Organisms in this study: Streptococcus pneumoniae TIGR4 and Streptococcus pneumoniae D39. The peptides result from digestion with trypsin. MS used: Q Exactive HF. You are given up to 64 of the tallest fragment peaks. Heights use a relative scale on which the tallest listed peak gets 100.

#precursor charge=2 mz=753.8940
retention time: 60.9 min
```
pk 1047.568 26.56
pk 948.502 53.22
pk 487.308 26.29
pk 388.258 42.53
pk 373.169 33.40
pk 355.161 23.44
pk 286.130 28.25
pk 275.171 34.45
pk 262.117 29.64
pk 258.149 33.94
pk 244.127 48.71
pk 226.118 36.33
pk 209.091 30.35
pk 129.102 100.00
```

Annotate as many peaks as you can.
275.171	y2 +QK
388.258	y3 +L
948.502	y8
1047.568	y9 +V
244.127	b2 +DK
373.169	b3 +E
129.102	y1-H2O
258.149	y2-NH3
226.118	b2-H2O
355.161	b3-H2O
262.117	internal FN

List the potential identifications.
{"DKESVAEFNVLQK": 0.99}